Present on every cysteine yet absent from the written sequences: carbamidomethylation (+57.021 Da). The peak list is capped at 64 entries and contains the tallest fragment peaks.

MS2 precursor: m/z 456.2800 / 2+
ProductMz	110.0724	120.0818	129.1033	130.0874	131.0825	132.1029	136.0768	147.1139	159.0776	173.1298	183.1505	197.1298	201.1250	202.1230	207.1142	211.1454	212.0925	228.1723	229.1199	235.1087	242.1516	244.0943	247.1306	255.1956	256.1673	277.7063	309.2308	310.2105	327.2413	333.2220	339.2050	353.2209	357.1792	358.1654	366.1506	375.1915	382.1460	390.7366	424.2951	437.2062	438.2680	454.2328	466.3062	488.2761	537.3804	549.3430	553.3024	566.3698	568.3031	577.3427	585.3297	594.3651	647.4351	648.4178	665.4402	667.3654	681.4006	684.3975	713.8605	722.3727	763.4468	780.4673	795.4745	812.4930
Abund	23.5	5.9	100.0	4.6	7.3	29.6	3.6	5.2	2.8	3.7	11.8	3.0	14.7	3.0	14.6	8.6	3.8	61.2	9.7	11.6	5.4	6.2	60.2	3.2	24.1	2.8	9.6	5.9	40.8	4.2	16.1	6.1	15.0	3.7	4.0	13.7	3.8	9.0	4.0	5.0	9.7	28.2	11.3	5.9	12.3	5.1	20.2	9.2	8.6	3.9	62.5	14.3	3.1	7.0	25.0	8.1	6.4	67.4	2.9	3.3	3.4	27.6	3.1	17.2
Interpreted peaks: 684.3975 is y_6; 585.3297 is y_5; 228.1723 is b_2; 247.1306 is y_2; 327.2413 is b_3; 132.1029 is y_1; 454.2328 is internal PLQD; 780.4673 is b_7; 665.4402 is b_6; 812.4930 is y_7; 339.2050 is internal PLQ; 357.1792 is y_3-H2O; 375.1915 is y_3; 537.3804 is b_5; 229.1199 is y_2-H2O; 309.2308 is b_3-H2O; 390.7366 is b_7^2; 568.3031 is y_5-NH3; 211.1454 is b_2-NH3; 667.3654 is y_6-NH3; 648.4178 is b_6-NH3; 244.0943 is internal QD; 488.2761 is y_4; 242.1516 is internal LQ; 333.2220 is b_6^2; 424.2951 is b_4; 358.1654 is y_3-NH3; 763.4468 is b_7-NH3; 647.4351 is b_6-H2O; 795.4745 is y_7-NH3; 197.1298 is internal VP
Likeliest peptide: VKVPLQDL, probability 90%
Molecular formula: C42H74N10O12
Cleavages seen: 7 of 7
Source protein: Aspartyl aminopeptidase (DNPEP, Q9ULA0)
Species: Homo sapiens
Neutral mass: 910.545 Da

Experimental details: This sample is of Homo sapiens origin. How were the ions fragmented? By HCD.